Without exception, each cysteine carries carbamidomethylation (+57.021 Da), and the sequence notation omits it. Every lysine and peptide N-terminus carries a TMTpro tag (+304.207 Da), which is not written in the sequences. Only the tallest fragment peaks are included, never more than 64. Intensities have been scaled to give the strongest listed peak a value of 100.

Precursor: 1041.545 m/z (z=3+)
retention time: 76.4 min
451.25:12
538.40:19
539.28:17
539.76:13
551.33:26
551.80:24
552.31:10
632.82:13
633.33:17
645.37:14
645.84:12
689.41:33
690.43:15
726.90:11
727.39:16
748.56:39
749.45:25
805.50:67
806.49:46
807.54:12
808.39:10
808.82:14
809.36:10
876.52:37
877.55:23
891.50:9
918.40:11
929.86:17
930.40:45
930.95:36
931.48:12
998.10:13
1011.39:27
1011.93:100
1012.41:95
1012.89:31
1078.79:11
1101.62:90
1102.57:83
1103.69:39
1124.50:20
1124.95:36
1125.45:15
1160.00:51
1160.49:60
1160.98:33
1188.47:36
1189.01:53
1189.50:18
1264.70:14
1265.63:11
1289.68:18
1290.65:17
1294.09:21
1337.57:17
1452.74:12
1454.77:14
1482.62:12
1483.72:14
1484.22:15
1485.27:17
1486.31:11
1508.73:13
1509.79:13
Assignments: y1 +K = 451.25; y2 +S = 538.40; y4 +PL = 748.56; y5 +G = 805.50; y6 +A = 876.52; y8 +PQ = 1101.62; y8(2+) = 551.33; y9 +Y = 1264.70; y9(2+) = 632.82; b3 +IRN(+0.98) = 689.41; b5 +SD = 891.50; b7(2+) +AD = 539.76; b9 +LV = 1289.68; b9(2+) = 645.37; b10 +Y = 1452.74; b10(2+) = 727.39; b14(2+) = 930.40; b15(2+) +Y = 1011.93; b17(2+) +PQ = 1124.50; b18(2+) +A = 1160.00; b19(2+) +G = 1188.47; b3 iso1 = 690.43; y6 iso1 = 877.55; y9 iso1 = 1265.63; b9 iso1 = 1290.65
Proposed sequence: IRN(+0.98)SDADLVYYGGEYPQAGPLSK, probability 0.85 / IR(+0.98)NSDADLVYYGGEYPQAGPLSK, probability 0.05
Formula: C128[13C]14H218N30[15N]4O44
Theoretical neutral mass: 3121.6217 Da
Explained intensity: 44%
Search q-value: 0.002
Protein's organism: Streptomyces formicae
Neutral mass: 3121.613 Da
Residues whose order the peaks leave open: I1-N3, S4-D5, A6-D7, L8-V9, Y11-E14, P16-Q17, P20-L21

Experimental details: Sample origin: Streptomyces formicae. The study examines how the formicamycin biosynthetic gene cluster in Streptomyces formicae is regulated by its pathway-specific regulators, including the redox-sensitive MarR-family repressor ForJ. Whole-cell proteomics compared wild type with a forJ deletion mutant grown on solid medium, using TMT16plex multiplexing with high-pH reversed-phase fractionation. Recorded for this sample: material: whole-cell biomass; medium: SFM agar; time: 5 days growth. The protease here was trypsin. Instrument used: Orbitrap Eclipse. Fragmentation used: CID. Fragments were measured at unit resolution, so match them within 0.5 m/z.